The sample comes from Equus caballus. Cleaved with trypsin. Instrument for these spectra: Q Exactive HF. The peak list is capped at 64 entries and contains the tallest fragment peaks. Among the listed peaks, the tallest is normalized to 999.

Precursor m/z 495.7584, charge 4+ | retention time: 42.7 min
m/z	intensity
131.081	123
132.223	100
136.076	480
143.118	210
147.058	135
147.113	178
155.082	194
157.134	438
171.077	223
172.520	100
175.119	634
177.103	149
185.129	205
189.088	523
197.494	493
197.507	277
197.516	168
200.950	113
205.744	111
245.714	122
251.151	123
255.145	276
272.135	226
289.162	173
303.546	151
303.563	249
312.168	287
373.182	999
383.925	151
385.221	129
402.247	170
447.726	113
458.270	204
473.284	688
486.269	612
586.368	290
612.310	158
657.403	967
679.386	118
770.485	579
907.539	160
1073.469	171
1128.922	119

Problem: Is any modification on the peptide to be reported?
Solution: Yes. To be listed: carbamidomethylation on C6.

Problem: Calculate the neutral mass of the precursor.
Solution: Take the m/z, subtract 1.00728, multiply what remains by 4, and you get 1979.004 Da.

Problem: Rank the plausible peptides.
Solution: SERLPC[Carbamidomethyl]SENHLALALNR (confidence 99%)

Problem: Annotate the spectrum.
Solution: 157.134 int(LA-CO), 175.119 y1, 185.129 int(LA), 189.088 a2, 251.151 int(HL), 272.135 y2-NH3, 289.162 y2, 373.182 b3, 385.221 y3-NH3, 402.247 y3, 458.270 a4, 473.284 y4, 486.269 b4, 586.368 y5, 657.403 y6, 770.485 y7, 907.539 y8, 1073.469 b9

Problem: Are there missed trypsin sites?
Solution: 1, C-terminal to R3.

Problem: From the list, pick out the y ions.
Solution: y1, y2, y3, y4, y5, y6, y7 and y8.